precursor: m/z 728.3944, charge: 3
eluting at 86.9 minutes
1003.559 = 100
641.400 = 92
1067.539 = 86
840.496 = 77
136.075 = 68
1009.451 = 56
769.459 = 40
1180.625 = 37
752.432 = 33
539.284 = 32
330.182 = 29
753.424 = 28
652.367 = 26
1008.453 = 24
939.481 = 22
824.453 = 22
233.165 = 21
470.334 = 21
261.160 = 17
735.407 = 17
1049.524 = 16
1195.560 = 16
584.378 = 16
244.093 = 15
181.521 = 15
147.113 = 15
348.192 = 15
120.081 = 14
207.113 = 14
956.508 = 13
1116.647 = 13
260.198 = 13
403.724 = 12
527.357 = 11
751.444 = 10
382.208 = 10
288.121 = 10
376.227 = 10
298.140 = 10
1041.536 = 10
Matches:
- LPEAGALTADQIYAQGGGPLLK - 0.98
PTMs: none
Formula: C98H159N25O31
Calculated monoisotopic mass: 2182.1634 Da
Bond coverage: 14 of 21
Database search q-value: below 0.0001
Protein: Transcription factor/nuclear export subunit 2 (TGME49_270930, S8F4P7)
Residues: 1543-1564
Organism: Toxoplasma gondii
Order taken from the database: L1-A6, T8-A9, P19-L20
Assigned peaks:
136.075 imm(Y)
147.113 y1
244.093 int DQ
260.198 y2
288.121 int TAD
298.140 int PEA
348.192 int IYA
470.334 y4
527.357 y5
539.284 b6
584.378 y6
641.400 y7
652.367 b7
735.407 b8-18
752.432 y8-17
769.459 y8
824.453 b9
840.496 y9
939.481 b10
1003.559 y10
1049.524 b11-18
1067.539 b11
1116.647 y11
1180.625 b12

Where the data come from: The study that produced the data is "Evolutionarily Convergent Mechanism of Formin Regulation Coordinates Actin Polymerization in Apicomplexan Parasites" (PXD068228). The analysed material came from Toxoplasma gondii ME49. Recorded for this sample: strain: ME49; extract: in-gel tryptic digest. The digesting enzyme was trypsin. The mass spectrometer used for acquisition was Orbitrap Eclipse.